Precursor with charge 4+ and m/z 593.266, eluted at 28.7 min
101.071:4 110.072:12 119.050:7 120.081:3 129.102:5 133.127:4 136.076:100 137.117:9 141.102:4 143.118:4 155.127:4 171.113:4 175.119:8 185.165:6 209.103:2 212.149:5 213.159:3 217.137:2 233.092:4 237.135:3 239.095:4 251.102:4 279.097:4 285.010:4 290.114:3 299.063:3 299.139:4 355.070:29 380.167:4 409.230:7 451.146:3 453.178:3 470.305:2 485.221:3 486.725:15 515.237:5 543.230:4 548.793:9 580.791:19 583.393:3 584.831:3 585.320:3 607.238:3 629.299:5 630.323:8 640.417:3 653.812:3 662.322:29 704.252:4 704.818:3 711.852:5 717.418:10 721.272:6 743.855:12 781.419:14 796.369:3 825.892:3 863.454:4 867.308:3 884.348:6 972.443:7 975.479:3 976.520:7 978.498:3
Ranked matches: {"YDGDVGNYYYGQGHPM[Oxidation]KPHR": 0.99}
Elemental formula: C105H144N30O32S; Explained intensity: 58%; Cleavages seen: 10 of 19; From protein: Histone deacetylase 1 (HDAC1, Q13547); Residues: 15-34; Taxon: Homo sapiens; Measured neutral mass: 2369.035 Da
Fragment assignments: 175.119 -> y1+ | 409.230 -> y3+ | 781.419 -> y6+ | 580.791 -> y10++ | 662.322 -> y11++ | 743.855 -> y12++ | 279.097 -> b2+ | 451.146 -> b4+ | 607.238 -> b6+ | 721.272 -> b7+ | 884.348 -> b8+ | 717.418 -> y6-CH4SO+ | 548.793 -> y10-CH4SO++ | 630.323 -> y11-CH4SO++ | 653.812 -> y11-NH3++ | 711.852 -> y12-CH4SO++ | 704.252 -> b7-NH3+ | 867.308 -> b8-NH3+ | 251.102 -> a2+ | 380.167 -> int(GQGH) | 101.071 -> imm Q | 110.072 -> imm H | 136.076 -> imm Y

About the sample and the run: The material is from Homo sapiens. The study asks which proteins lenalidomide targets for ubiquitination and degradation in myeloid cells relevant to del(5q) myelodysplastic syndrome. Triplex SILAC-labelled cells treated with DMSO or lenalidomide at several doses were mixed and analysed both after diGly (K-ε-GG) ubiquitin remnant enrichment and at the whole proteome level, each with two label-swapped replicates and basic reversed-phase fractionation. Conditions of this sample: extract: whole proteome; method: triplex SILAC (light/medium/heavy), basic reversed-phase fractionation, Q Exactive; silac mix: light DMSO, medium lenalidomide 1 uM, heavy lenalidomide 10 uM; fraction: 02. The spectra were recorded with HCD fragmentation.